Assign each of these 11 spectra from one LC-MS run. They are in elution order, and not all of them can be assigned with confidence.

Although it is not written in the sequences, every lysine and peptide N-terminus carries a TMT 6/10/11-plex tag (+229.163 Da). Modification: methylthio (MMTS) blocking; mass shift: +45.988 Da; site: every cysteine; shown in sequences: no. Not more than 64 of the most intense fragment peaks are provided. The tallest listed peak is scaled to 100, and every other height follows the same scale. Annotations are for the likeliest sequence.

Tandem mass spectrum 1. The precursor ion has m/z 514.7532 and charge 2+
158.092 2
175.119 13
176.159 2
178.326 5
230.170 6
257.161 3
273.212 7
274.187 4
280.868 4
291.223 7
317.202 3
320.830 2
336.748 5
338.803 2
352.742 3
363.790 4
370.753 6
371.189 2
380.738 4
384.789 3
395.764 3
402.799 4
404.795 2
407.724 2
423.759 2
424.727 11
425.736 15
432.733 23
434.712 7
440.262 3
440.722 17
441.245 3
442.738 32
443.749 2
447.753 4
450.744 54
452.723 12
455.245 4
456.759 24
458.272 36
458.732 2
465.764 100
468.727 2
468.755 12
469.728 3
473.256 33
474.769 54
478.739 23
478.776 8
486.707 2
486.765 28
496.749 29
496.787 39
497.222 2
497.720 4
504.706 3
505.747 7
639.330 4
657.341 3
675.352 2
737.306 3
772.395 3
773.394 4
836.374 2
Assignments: y1 175.119, y2 274.187, y4 458.272, b1 317.202, y1-NH3 158.092, y2-NH3 257.161, y4-H2O 440.262, y4-NH3 441.245, b3-H3PO4 473.256, b5-H3PO4 657.341, b5-H2O 737.306, b6-H2O 836.374, parent-H3PO4 2+ 465.764, parent-H2O 2+ 505.747, cleaved tag 230.170
Assignment: SSS[+79.9663]PSVR
Match confidence: 0.85
Also possible: SS[+79.9663]SPSVR - 0.10

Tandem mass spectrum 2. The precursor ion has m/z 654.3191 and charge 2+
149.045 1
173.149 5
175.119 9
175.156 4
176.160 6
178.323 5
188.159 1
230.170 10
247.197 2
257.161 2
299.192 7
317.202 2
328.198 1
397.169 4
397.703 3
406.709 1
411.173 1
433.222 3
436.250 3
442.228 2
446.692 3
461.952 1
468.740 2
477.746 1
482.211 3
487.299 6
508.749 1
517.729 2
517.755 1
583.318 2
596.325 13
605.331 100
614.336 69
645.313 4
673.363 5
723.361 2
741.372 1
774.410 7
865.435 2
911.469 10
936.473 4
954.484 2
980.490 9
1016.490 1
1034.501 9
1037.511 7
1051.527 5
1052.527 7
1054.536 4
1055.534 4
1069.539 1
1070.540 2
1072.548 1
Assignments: y1 175.119, y5 487.299, y7 673.363, y8 774.410, y9 911.469, b1 397.169, b5 2+ 411.173, b6 2+ 446.692, b7 2+ 482.211, b8 2+ 517.729, y2-NH3 257.161, y3-NH3 328.198, b2-H3PO4 436.250, b5-H3PO4 723.361, b6-H3PO4 2+ 397.703, b7-H3PO4 865.435, b7-H3PO4 2+ 433.222, b8-H3PO4 936.473, b8-H3PO4 2+ 468.740, parent-H3PO4 2+ 605.331, parent-H2O 2+ 645.313, cleaved tag 230.170
Assignment: S[+79.9663]HTGEAAAVR
Match confidence: 0.99

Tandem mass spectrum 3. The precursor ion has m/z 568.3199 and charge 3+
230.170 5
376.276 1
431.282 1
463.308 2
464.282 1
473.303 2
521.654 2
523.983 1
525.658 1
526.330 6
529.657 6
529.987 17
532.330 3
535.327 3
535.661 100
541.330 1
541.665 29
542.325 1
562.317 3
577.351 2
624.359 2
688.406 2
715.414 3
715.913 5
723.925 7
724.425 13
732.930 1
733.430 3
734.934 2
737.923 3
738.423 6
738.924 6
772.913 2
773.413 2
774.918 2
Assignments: y1 376.276, y2 463.308, y3 577.351, y5 2+ 532.330, b2 473.303, b3-H3PO4 542.325, parent-H3PO4 3+ 535.661, parent-H2O 3+ 562.317, cleaved tag 230.170
Assignment: SRS[+79.9663]KENSK
Match confidence: 0.90
Also possible: S[+79.9663]RSKENSK - 0.05

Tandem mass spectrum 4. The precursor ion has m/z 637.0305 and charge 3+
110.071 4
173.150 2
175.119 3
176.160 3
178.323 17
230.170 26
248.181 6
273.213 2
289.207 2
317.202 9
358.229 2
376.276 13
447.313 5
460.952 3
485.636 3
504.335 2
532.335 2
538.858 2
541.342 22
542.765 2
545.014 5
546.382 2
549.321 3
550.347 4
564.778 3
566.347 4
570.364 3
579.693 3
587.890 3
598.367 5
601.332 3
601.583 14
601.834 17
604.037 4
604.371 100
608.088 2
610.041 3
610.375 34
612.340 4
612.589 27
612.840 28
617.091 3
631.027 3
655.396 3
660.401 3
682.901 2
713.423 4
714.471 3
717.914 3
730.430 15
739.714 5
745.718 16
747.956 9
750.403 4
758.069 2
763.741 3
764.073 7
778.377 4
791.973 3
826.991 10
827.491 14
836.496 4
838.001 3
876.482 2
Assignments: y1 376.276, y2 447.313, y5 730.430, b1 317.202, b5 655.396, y11-H3PO4 2+ 747.956, b7-H3PO4 2+ 541.342, b10-H3PO4 2+ 682.901, a1 289.207, parent-H3PO4 3+ 604.371, parent-H2O 3+ 631.027, cleaved tag 230.170
Assignment: SPAAVKS[+79.9663]PGEAK
Match confidence: 0.90

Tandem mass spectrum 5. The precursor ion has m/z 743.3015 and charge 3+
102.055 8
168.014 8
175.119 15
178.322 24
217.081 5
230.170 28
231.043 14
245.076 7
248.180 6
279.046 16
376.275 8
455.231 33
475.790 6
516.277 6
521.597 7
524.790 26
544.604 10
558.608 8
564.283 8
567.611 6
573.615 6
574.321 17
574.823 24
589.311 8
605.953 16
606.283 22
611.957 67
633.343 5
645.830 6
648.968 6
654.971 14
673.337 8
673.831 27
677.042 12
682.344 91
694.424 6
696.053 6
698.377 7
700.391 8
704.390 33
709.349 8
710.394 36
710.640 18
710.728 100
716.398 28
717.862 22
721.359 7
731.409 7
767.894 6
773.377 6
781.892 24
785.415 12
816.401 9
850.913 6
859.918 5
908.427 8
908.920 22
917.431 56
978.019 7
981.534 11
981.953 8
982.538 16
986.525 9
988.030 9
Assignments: y1 168.014, b6 2+ 524.790, b7 2+ 589.311, b9 2+ 682.344, b10 2+ 717.862, b11 2+ 781.892, y2-H2O 279.046, b6-NH3 2+ 516.277, b9-H2O 2+ 673.337, b9-NH3 2+ 673.831, b10-NH3 2+ 709.349, b11-NH3 2+ 773.377, b12-H3PO4 2+ 816.401, b13-H3PO4 2+ 859.918, b14-H3PO4 2+ 917.431, b15-H3PO4 2+ 981.953, parent-H3PO4 3+ 710.640, imm E 102.055, cleaved tag 230.170
Assignment: YREVRDEADAQS[+79.9663]SDEC
Match confidence: 0.85
Also possible: YREVRDEADAQSS[+79.9663]DEC - 0.15

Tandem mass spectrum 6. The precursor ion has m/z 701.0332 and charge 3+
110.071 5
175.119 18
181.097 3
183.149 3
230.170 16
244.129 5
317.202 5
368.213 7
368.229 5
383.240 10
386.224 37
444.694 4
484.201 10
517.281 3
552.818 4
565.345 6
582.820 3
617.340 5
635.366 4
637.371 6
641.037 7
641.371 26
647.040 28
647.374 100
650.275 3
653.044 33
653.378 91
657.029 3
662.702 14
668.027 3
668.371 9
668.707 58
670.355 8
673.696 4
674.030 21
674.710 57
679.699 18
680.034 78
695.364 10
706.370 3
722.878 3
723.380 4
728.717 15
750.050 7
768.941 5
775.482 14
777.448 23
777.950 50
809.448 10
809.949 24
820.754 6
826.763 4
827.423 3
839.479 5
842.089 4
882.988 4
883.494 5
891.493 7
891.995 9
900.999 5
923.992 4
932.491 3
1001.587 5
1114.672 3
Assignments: y1 175.119, y7 839.479, y14 2+ 809.448, b1 317.202, b2 484.201, y3-NH3 368.229, y5-CH4SO 565.345, y7-CH4SO 775.482, y14-CH4SO 2+ 777.448, b2-H3PO4 386.224, b4-H2O 650.275, b6-H2O 2+ 444.694, b9-H3PO4 2+ 582.820, parent-H3PO4 3+ 668.371, parent-CH4SO 3+ 679.699, imm H 110.071, cleaved tag 230.170
Assignment: SS[+79.9663]PSHTISRPIPM[+15.9949]PIR
Match confidence: 0.90

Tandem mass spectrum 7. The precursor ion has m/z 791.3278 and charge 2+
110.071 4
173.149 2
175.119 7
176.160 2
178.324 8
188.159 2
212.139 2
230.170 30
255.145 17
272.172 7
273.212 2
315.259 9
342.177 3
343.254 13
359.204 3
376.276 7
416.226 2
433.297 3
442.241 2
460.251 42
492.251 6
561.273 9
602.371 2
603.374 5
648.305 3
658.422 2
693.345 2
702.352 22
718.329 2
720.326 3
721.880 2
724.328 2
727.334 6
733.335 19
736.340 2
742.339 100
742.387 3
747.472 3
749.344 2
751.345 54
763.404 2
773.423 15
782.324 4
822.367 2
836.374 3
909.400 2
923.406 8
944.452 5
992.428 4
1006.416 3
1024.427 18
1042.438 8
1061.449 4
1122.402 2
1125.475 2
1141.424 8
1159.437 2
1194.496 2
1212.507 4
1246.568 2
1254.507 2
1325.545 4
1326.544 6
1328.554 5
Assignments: y1 175.119, y2 272.172, y3 359.204, y4 460.251, y7 749.344, y8 836.374, y9 923.406, b1 343.254, b2 492.251, b8 1122.402, y2-NH3 255.145, y3-NH3 342.177, y4-H2O 442.241, y10-H3PO4 992.428, y11-H3PO4 1141.424, b3-H3PO4 561.273, b4-H3PO4 648.305, b6-H3PO4 822.367, b7-H3PO4 909.400, b8-H3PO4 1024.427, b9-H3PO4 1125.475, b10-H3PO4 1212.507, a1 315.259, parent-H3PO4 2+ 742.339, parent-H2O 2+ 782.324, cleaved tag 230.170
Assignment: LCS[+79.9663]SSSSDTSPR
Match confidence: 0.99

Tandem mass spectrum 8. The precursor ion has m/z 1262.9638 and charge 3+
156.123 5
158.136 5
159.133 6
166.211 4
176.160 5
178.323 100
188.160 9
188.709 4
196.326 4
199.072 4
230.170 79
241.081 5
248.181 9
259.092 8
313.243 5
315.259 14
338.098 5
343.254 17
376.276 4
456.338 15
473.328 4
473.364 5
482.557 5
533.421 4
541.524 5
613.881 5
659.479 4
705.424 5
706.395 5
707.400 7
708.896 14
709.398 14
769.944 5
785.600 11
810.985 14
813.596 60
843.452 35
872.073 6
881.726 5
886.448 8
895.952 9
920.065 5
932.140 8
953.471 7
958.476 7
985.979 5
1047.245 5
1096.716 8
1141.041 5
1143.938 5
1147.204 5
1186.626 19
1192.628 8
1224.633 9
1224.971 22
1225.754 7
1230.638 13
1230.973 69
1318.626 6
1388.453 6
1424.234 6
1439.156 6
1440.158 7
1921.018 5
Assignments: y4 706.395, y5 843.452, y6 958.476, y8 2+ 708.896, b1 343.254, b2 456.338, b3 813.596, b6 1096.716, b7 1225.754, b9 2+ 705.424, b10 2+ 769.944, y11-H2O 2+ 886.448, a1 315.259, a3 785.600, cleaved tag 230.170, y8 2+ isotope 709.398
Assignment: LLKPGEEPSEY[+79.9663]TDEEDTKDHSKQD
Match confidence: 0.40
Also possible: LLKPGEEPSEYT[+79.9663]DEEDTKDHSKQD - 0.35; LLKPGEEPSEYTDEEDT[+79.9663]KDHSKQD - 0.15

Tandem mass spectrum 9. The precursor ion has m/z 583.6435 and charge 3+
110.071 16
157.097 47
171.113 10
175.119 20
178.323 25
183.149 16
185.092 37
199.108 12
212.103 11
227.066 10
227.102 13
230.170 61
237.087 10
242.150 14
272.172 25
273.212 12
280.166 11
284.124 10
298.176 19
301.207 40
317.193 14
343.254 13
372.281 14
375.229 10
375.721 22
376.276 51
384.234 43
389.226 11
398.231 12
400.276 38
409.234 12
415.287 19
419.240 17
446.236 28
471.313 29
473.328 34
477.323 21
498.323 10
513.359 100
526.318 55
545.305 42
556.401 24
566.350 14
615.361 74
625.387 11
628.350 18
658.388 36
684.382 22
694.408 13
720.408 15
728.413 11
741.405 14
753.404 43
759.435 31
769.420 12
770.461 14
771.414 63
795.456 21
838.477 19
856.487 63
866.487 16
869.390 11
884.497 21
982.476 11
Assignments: y1 175.119, y3 317.193, y4 446.236, y5 545.305, y6 658.388, y7 759.435, y8 856.487, b1 301.207, b3 526.318, b4 625.387, y8-H2O 838.477, b5-H3PO4 694.408, b6-H3PO4 795.456, a1 273.212, a3 498.323, cleaved tag 230.170
Assignment: APQVS[+79.9663]TPTLVEAAR
Match confidence: 0.75
Also possible: APQVST[+79.9663]PTLVEAAR - 0.25

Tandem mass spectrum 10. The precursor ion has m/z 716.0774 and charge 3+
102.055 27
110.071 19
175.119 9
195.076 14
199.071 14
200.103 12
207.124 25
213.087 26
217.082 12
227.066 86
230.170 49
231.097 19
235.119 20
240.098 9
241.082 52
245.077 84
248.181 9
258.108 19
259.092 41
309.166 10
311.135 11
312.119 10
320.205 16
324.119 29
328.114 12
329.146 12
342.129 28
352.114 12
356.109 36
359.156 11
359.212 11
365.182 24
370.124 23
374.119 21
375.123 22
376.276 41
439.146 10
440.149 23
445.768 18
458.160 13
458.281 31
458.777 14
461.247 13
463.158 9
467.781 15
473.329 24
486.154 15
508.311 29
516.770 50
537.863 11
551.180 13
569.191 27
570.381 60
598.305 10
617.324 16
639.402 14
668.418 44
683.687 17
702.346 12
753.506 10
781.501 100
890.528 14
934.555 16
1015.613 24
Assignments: y1 376.276, y2 473.329, y3 570.381, y7 2+ 516.770, b1 359.212, b2 458.281, b4 668.418, b5 781.501, b7 1015.613, b7 2+ 508.311, y4-H3PO4 639.402, y4-H3PO4 2+ 320.205, y7-H3PO4 934.555, y7-H3PO4 2+ 467.781, a5 753.506, int(PPTS[+79.9663]) 463.158, imm E 102.055, imm H 110.071, cleaved tag 230.170
Assignment: EVPLLPHVPPTS[+79.9663]PPK
Match confidence: 0.98

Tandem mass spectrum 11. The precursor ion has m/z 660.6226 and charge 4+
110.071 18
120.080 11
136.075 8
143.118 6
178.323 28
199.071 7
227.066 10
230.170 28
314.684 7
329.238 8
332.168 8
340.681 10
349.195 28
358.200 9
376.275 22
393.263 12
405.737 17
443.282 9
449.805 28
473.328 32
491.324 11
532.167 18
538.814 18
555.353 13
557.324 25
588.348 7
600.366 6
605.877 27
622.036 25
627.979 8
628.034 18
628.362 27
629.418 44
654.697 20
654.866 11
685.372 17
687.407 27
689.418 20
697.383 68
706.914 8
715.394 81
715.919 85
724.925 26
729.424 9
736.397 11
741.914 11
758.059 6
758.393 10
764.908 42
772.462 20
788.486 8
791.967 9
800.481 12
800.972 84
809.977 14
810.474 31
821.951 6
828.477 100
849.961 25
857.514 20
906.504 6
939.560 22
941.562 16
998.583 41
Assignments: y1 376.275, y4 629.418, y5 2+ 393.263, y6 2+ 449.805, y9 2+ 654.866, y10 2+ 736.397, y11 2+ 764.908, y13 2+ 849.961, y14 2+ 906.504, b1 329.238, b2 443.282, b3 557.324, b4 628.362, b5 715.394, b6 828.477, b7 941.562, b8 998.583, y7-H3PO4 2+ 491.324, y8-H3PO4 2+ 555.353, y9-H3PO4 2+ 605.877, y10-H3PO4 2+ 687.407, y11-H3PO4 2+ 715.919, y12-H3PO4 2+ 772.462, y13-H3PO4 2+ 800.972, y14-H3PO4 2+ 857.514, b5-H2O 697.383, b6-H2O 810.474, a4 600.366, a6 800.481, imm Y 136.075, cleaved tag 230.170
Assignment: VNNASLIGLGYTQT[+79.9663]LRPGVK
Match confidence: 0.98

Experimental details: The specimen is from Mus musculus. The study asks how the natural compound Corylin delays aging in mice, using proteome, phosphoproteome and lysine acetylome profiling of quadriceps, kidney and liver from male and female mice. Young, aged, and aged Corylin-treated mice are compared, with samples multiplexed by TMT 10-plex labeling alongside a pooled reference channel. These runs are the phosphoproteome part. Digestion enzyme: trypsin. Measurements were performed with Orbitrap Fusion Lumos as the instrument.